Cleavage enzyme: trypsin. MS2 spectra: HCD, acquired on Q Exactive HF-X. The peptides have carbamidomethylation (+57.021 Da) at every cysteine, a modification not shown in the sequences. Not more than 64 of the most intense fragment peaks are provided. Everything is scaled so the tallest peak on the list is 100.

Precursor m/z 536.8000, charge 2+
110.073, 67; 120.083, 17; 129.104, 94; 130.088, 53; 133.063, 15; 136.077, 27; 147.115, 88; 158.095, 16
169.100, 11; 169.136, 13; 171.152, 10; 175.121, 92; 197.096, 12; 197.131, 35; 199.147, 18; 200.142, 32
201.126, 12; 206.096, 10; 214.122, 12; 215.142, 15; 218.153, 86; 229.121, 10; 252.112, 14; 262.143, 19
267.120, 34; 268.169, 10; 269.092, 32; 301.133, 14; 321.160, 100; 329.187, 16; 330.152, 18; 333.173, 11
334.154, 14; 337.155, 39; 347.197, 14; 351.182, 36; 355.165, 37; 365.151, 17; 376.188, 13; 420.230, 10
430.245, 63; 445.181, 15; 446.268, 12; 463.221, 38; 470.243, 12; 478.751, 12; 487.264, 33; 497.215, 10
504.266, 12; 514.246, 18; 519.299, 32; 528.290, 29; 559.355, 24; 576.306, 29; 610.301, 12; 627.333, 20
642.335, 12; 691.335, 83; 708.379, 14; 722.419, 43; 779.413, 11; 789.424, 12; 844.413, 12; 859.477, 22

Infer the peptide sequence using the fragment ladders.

Precursor at m/z 536.8000 and 2+, hence neutral mass 1071.585 Da.

Series: y; read from: C-terminus; start: water plus a proton (19.018):
y1 147.115: +128.097 = K
y2 218.153: +71.038 = A
y3 347.197: +129.044 = E
y4 446.268: +99.071 = V
y5 559.355: +113.087 = L/I
y6 722.419: +163.064 = Y
y7 859.477: +137.058 = H
What remains between the final y ion and the whole peptide (MH+)? 213.12 = a gap that may be G + R, or N + V (this step gives no order)

Take a proton (1.007) as the start and read the b series from the N-terminus:
b2 214.122: +213.115 = a gap that may be G + R, or N + V (this step gives no order)
b3 351.182: +137.060 = H
b4 514.246: +163.064 = Y
b5 627.333: +113.087 = L/I

What the steps support is [213.115 Da]HYLVEAK; they leave the rest open. L is written for L/I.

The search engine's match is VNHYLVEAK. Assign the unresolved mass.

213.115 = VN (calculated 213.111)
Whole peptide: calculated 1071.571 Da, measured 1071.585.

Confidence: 99%
Explained peaks: 110.073 (immonium H), 129.104 (y1-H2O), 130.088 (y1-NH3), 136.077 (immonium Y), 147.115 (y1), 197.096 (b2-NH3), 200.142 (y2-H2O), 201.126 (y2-NH3), 214.122 (b2), 218.153 (y2), 229.121 (int(VE)), 252.112 (int(NH)), 301.133 (int(HY)), 329.187 (y3-H2O), 333.173 (b3-H2O), 334.154 (b3-NH3), 347.197 (y3), 351.182 (b3), 430.245 (y7++), 446.268 (y4), 478.751 (y8-NH3++), 487.264 (y8++), 497.215 (b4-NH3), 514.246 (b4), 528.290 (prec-NH3++), 559.355 (y5), 610.301 (b5-NH3), 627.333 (b5), 722.419 (y6), 859.477 (y7)